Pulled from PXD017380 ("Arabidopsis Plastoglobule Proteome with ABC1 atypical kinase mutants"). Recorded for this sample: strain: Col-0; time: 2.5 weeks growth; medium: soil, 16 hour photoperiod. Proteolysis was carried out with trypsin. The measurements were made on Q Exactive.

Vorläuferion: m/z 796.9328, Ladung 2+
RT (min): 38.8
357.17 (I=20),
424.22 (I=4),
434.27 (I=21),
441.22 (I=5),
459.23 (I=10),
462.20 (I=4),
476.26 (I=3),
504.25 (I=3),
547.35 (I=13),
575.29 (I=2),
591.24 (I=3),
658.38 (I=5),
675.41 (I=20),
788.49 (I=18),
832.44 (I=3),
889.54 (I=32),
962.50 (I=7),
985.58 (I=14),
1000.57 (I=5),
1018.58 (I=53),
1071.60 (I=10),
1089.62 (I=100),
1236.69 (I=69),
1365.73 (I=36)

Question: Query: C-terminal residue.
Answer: Lysine, written K.

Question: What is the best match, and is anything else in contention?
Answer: LNEFAETIQISSLK (0.99)

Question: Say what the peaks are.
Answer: 434.27 is y4 | 547.35 is y5 | 675.41 is y6 | 788.49 is y7 | 889.54 is y8 | 1018.58 is y9 | 1089.62 is y10 | 1236.69 is y11 | 1365.73 is y12 | 504.25 is b4 | 575.29 is b5 | 658.38 is y6-NH3 | 1000.57 is y9-H2O | 1071.60 is y10-H2O | 476.26 is a4 | 462.20 is int NEFA